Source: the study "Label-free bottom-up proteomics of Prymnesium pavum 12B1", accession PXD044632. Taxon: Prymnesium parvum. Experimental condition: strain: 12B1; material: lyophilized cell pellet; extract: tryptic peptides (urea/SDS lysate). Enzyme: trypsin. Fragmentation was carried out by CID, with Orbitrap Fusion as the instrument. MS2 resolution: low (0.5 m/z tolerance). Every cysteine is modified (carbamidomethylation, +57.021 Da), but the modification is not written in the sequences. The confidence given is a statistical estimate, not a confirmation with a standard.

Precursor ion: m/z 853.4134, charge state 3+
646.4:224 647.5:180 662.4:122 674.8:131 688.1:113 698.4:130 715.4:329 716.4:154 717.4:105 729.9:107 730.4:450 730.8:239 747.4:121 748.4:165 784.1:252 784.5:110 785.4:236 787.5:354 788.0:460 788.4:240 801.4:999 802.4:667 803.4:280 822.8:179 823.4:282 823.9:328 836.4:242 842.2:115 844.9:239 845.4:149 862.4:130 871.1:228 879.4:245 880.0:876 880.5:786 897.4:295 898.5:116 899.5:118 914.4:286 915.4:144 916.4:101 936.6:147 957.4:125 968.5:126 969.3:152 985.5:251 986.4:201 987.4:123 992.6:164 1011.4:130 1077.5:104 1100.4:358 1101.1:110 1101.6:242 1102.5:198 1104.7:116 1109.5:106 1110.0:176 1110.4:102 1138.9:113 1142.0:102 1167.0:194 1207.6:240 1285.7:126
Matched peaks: 646.4 y6, 747.4 y7 +T, 1104.7 y10 +TQQ, 730.4 y13²⁺ +PEQ, 787.5 y14²⁺ +D, 879.4 y16²⁺ +IA, 688.1 b6, 801.4 b7 +I, 914.4 b8 +I, 1100.4 b10 +AD, 968.5 b9-NH3, 897.4 b8-NH3 or b16-H2O²⁺, 985.5 b9 or b18²⁺, 802.4 b7+i, 915.4 b8+i
Proposed peptide: NLCDANIIADPEQTQQTGDTLIK (0.90)
PTMs: only the fixed ones
Elemental formula: C106H176N30O41S
Precursor mass error: -5.7 ppm
Explained intensity: 32%
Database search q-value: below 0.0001
Measured neutral mass: 2557.218 Da